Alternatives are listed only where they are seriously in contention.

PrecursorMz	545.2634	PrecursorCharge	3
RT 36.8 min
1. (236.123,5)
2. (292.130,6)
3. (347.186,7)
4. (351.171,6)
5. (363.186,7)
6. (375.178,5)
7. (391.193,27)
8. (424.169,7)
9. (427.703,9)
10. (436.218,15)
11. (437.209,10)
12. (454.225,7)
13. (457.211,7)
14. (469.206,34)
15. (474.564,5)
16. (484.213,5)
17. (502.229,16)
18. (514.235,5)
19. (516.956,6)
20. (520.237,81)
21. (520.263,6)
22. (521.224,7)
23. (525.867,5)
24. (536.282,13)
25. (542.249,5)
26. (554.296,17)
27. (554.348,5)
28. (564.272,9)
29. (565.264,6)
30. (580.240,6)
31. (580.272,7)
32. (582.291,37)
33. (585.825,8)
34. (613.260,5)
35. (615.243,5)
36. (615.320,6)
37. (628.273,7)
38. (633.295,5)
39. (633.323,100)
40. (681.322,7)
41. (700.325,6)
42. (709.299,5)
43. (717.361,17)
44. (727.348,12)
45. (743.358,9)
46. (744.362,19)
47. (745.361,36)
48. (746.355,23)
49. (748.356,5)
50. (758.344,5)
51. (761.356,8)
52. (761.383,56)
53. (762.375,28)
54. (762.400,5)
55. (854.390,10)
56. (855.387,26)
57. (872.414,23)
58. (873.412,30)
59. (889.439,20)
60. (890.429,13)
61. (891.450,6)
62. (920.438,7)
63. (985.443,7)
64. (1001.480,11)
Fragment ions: y3 = 391.193, y4 = 520.237, y5 = 633.323, y6 = 761.383, y7 = 889.439, b4 = 469.206, b5 = 582.291, b6 = 745.361, b7 = 873.412, b7^2 = 437.209, b8 = 1001.480, y4-18 = 502.229, y5-18 = 615.320, y6-18 = 743.358, y6-17 = 744.362, y7-17 = 872.414, y7-18^2 = 436.218, b5-18 = 564.272, b5-17 = 565.264, b6-18 = 727.348, a5 = 554.296, a6 = 717.361, int. YQ = 292.130
Candidate: [Glu->pyro-Glu]-EKNDIYQQLESER
ID confidence: 25%
Other contenders: [Glu->pyro-Glu]-EKNDLYQQLESER [25%]
Neutral mass: 1632.768 Da

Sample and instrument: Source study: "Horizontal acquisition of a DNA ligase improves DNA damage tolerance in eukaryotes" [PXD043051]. Sample species: Adineta vaga. Conditions of this sample: material: whole animal soluble protein extract. For digestion, trypsin was used. Run on timsTOF Pro.